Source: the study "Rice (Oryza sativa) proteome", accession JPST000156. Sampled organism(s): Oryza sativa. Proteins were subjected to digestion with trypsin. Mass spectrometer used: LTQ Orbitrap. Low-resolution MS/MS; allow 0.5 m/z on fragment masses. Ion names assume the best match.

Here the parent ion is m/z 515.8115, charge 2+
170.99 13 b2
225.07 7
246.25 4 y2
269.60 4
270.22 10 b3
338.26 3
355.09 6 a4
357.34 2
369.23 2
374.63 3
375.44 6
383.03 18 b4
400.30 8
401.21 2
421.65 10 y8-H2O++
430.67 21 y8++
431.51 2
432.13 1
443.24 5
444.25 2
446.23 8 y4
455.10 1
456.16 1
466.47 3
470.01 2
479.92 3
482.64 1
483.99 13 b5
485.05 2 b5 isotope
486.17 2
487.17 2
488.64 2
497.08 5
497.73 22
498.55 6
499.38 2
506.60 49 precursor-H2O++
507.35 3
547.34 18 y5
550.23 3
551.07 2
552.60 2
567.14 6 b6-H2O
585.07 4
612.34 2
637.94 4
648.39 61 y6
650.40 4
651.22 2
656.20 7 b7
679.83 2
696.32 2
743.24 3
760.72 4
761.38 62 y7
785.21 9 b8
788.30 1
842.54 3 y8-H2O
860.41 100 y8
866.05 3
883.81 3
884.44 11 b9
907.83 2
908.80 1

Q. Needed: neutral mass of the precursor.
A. The expression (m/z − 1.00728) × 2 evaluates to 1029.608 Da.

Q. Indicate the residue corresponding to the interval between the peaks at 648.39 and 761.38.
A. Observed difference: 112.99. Matching residue: leucine or isoleucine (L/I). Residue mass: 113.08.

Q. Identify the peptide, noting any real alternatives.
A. AVVLTTAEVK [almost certain]

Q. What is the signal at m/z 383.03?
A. The peak at m/z 383.03 is assigned to b4, which represents the first 4 residues (AVVL), charge 1+.

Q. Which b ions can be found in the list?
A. b2, b3, b4, b5, b7, b8 and b9.